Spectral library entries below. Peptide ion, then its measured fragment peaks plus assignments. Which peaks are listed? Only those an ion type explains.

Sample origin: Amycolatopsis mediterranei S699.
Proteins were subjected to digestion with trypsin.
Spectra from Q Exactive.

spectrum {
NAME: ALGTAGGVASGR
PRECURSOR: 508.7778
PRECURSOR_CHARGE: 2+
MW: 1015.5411
72.081[15] <Imm-V>
86.097[60] <Imm-L/I>
157.133[91] <a2>
159.076[11] <int GT>
185.128[37] <b2>
390.211[14] <y4>
603.321[100] <y7>
674.355[75] <y8>
698.382[12] <b9>
832.427[84] <y10>
}
Est. probability: 99%

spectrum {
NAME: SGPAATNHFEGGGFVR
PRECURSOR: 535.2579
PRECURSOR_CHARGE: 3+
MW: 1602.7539
117.066[18] <a2>
120.081[35] <Imm-F>
145.060[19] <b2>
158.092[17] <y1-NH3>
175.119[65] <y1>
242.113[24] <b3>
487.242[42] <y14+++>
503.249[34] <y9++>
592.320[68] <y6>
610.793[28] <y11++>
646.310[89] <y12++>
681.831[100] <y13++>
721.362[88] <y7>
730.361[15] <y14++>
868.427[77] <y8>
1005.484[25] <y9>
}
Est. probability: 99%